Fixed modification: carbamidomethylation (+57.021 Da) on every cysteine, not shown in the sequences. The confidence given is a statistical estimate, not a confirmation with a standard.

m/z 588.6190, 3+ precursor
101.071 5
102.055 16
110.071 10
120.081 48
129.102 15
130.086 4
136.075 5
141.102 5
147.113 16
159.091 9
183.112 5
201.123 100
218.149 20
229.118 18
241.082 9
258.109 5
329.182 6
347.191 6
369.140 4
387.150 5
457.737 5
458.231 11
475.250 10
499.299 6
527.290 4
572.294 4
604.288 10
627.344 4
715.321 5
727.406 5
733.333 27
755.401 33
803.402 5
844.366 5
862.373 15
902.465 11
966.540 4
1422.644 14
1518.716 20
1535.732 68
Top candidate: DLLREQFEEEQEAK (0.99)
Modified residues: none
Mass error: -1.2 ppm
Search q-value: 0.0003
Neutral mass: 1762.835 Da
Residues whose order the peaks leave open: D1-L2, R4-E5
Assigned peaks:
101.071 5 immonium Q
102.055 16 immonium E
110.071 10 unknown
120.081 48 immonium F
129.102 15 y1-H2O
130.086 4 y1-NH3
136.075 5 unknown
141.102 5 unknown
147.113 16 y1
159.091 9 unknown
183.112 5 unknown
201.123 100 a2
218.149 20 y2
229.118 18 b2
241.082 9 unknown
258.109 5 internal EQ
329.182 6 y3-H2O
347.191 6 y3
369.140 4 internal EEQ-H2O
387.150 5 internal EEQ
457.737 5 unknown
458.231 11 unknown
475.250 10 y4
499.299 6 unknown
527.290 4 internal LREQ
572.294 4 unknown
604.288 10 y5
627.344 4 b5
715.321 5 y6-H2O
727.406 5 a6
733.333 27 y6
755.401 33 b6
803.402 5 unknown
844.366 5 y7-H2O
862.373 15 y7
902.465 11 b7
966.540 4 unknown
1422.644 14 y11
1518.716 20 y12-NH3
1535.732 68 y12

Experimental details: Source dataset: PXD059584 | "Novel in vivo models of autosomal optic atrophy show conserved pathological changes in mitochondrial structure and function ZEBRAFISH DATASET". Material from Danio rerio was analysed. The sample: material: larval heads. Protein cleavage by trypsin. Run on Q Exactive. Fragments with a clear isotope pattern were recalculated as singly charged ions.